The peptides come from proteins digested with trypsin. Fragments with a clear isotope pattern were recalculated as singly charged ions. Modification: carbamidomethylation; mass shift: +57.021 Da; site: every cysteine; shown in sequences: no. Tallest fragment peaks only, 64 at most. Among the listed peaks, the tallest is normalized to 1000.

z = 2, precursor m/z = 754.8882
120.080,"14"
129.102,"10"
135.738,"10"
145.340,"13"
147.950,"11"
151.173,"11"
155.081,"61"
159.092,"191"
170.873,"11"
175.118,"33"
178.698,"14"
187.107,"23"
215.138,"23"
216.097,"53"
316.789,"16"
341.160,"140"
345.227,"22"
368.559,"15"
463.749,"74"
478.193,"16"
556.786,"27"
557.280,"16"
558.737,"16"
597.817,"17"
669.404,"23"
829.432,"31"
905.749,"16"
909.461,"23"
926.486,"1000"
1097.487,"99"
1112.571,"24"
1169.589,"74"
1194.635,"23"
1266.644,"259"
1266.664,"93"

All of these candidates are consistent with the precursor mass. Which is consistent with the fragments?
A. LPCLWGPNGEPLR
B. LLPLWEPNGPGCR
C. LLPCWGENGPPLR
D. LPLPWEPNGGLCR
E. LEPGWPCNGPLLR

The answer is LEPGWPCNGPLLR, option E. Matching the b and y ions to the spectrum gives 1 for A, 1 for B, 1 for C, 1 for D and 9 for E.

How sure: 0.99
Assignments: 155.081 int. PG, 159.092 Imm-W, 175.118 y1, 215.138 a2, 341.160 int. PGW, 463.749 y8^2, 556.786 y9^2, 669.404 y6, 829.432 y7, 909.461 y8-NH3, 926.486 y8, 1112.571 y9, 1169.589 y10, 1266.644 y11